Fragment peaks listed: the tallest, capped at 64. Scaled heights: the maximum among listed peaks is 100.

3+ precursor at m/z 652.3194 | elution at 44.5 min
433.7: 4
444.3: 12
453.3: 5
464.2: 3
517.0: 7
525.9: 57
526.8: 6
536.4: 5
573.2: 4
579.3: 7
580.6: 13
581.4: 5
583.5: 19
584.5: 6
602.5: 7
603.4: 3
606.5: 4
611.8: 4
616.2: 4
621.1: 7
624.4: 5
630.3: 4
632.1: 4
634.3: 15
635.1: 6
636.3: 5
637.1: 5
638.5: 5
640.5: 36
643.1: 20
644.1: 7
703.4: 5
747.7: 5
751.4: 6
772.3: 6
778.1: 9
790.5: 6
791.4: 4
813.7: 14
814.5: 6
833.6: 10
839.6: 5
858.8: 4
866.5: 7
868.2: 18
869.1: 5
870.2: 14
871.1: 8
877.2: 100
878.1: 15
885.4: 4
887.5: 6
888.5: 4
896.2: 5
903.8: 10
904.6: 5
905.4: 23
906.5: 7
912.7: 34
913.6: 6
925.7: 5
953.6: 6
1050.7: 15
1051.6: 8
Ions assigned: [(444.3, "b9-H2O++ or b5-H2O"), (525.9, "y9++"), (583.5, "y10++"), (751.4, "y6"), (790.5, "b8"), (791.4, "b8 isotope"), (833.6, "y15++"), (866.5, "y7"), (868.2, "y16-H2O++"), (877.2, "y16++"), (903.8, "y17-H2O++"), (905.4, "b9"), (906.5, "b9 isotope"), (912.7, "y17++"), (953.6, "y8"), (1050.7, "y9"), (1051.6, "y9 isotope")]
Candidate: MASGDKTVDPSDNTYILK
Confidence: high, 99%
Calculated mass: 1953.9354 Da; Intensity explained: 50%; Cleavages seen: 8 of 17; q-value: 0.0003; Stretches of unproven order: G4-V8, N13-K18

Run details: Material from Clostridioides difficile 050-P50-2011 was analysed. Sample details: material: cells (cytoplasmic proteome); genotype: wild type; treatment: low iron; dose: 0.2 µM iron; time: exponential growth phase; medium: Clostridium difficile minimal medium (CDMM). For digestion, trypsin was used. MS2 spectra: CID, acquired on LTQ Orbitrap Elite. MS2 resolution: low (0.5 m/z tolerance).